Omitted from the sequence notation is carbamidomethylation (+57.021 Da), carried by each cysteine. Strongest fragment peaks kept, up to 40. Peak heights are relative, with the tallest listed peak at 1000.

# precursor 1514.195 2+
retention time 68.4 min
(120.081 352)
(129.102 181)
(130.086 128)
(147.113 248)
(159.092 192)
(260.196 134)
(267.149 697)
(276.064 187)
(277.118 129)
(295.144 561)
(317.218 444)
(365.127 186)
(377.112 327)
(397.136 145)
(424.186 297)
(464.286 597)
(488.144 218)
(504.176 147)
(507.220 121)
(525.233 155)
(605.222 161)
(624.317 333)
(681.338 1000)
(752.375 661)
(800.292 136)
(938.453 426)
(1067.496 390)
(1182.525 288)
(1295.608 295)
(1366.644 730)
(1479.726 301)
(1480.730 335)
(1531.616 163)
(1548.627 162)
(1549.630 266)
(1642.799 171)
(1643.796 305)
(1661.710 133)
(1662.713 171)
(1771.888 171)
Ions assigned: y1 +K at 147.113 | y2 +I at 260.196 | y3 +G at 317.218 | y4 +F at 464.286 | y5 +C at 624.317 | y6 +G at 681.338 | y7 +A at 752.375 | y8 +W at 938.453 | y9 +E at 1067.496 | y10 +D at 1182.525 | y11 +L at 1295.608 | y12 +A at 1366.644 | y13 +I at 1479.726 | y14 +Y at 1642.799 | b2 +FF at 295.144 | b3 +E at 424.186 | b4 +T at 525.233 | b6 +CD at 800.292 | b12 at 1548.627 | b13 +I at 1661.710 | y1-H2O at 129.102 | y1-NH3 at 130.086 | b4-H2O at 507.220 | b12-NH3 at 1531.616 | a2 at 267.149 | internal CD at 276.064 | internal FE at 277.118 | internal GCF at 365.127 | internal TCD at 377.112 | internal CDLD at 504.176 | imm F at 120.081 | imm W at 159.092 | y13 isotope at 1480.730 | b12 isotope at 1549.630 | y14 isotope at 1643.796 | b13 isotope at 1662.713
Candidate: FFETCDLDNDKYIALDEWAGCFGIK
Probability: 0.90
Also possible: none
Chemical formula: C137H195N31O43S2
Calculated monoisotopic mass: 3026.3466 Da
Cleavages seen: 18 of 24
Protein: SPARC (SPARC, P09486)
Location: 269-293
Organism: Homo sapiens
Neutral mass: 3026.375 Da

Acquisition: The sample originates from Homo sapiens. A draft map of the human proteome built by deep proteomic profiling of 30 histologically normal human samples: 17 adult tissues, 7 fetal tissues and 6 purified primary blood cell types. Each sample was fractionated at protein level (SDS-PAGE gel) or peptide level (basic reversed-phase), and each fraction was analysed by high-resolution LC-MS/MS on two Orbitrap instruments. Conditions of this sample: clinical group: histologically normal; time: fetal; material: testis; extract: basic reversed-phase peptide fractionation; method: basic reversed-phase fractionation, LTQ Orbitrap Elite; fraction: 19. Digestion enzyme: trypsin. Fragmentation: HCD.